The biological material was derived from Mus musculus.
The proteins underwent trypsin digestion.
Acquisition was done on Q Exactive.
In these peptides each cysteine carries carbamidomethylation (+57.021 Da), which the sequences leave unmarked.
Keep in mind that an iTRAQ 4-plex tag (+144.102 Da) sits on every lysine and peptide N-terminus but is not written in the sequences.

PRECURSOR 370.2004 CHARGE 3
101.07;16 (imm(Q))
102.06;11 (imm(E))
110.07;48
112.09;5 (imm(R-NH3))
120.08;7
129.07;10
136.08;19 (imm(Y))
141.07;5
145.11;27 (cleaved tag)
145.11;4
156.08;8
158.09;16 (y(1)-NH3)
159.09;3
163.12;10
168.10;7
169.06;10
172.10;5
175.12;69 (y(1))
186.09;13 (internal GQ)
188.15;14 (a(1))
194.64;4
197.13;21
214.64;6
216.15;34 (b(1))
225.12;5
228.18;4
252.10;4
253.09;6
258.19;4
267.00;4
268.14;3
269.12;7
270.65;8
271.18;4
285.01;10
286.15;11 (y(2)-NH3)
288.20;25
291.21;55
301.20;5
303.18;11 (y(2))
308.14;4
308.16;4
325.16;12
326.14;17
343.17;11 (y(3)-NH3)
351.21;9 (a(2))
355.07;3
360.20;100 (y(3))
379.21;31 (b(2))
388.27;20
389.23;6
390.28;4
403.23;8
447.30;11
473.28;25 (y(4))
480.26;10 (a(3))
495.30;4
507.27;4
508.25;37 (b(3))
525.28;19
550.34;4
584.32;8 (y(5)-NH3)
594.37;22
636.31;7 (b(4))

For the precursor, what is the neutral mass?
Take the m/z, subtract 1.00728, multiply what remains by 3, and you get 1107.579 Da.

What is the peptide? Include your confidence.
AYEQLGQR, near certain, 99%

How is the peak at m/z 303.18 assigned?
m/z 303.18: y(2), the last 2 residues (QR), charge 1+.

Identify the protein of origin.
Sodium-coupled neutral amino acid transporter 5 (Slc38a5, Q3U1J0), residues 120 to 127.

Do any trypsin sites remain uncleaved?
Count: 0.

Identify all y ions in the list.
y1, y2, y3 and y4.